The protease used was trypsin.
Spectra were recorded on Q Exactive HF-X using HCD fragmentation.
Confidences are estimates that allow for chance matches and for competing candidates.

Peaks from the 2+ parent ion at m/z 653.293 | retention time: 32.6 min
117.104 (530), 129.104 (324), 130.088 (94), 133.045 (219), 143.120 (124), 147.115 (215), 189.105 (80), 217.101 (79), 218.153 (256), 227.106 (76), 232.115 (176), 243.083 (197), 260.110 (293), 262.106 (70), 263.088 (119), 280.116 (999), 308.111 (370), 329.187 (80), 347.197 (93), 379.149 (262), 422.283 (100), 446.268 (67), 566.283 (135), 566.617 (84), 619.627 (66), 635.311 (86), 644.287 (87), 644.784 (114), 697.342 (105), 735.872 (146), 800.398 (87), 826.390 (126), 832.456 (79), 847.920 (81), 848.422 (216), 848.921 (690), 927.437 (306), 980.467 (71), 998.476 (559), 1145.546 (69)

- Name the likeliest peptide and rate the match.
  C[Carbamidomethyl]FATEC[Carbamidomethyl]DFKK (confidence 0.99)

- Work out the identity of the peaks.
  {"a2+": 280.116, "y8+": 998.476, "b2+": 308.111, "y1-H2O+": 129.104, "y7+": 927.437, "b3+": 379.149, "a1+": 133.045, "y1+": 147.115, "y6+": 826.390, "parent-NH3++": 644.784, "y5+": 697.342, "y3+": 422.283, "y1-NH3+": 130.088, "parent-H2O++": 644.287, "y8-H2O+": 980.467, "y9+": 1145.546}

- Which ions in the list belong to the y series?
  y1, y3, y5, y6, y7, y8 and y9.

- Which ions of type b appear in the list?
  b2 and b3.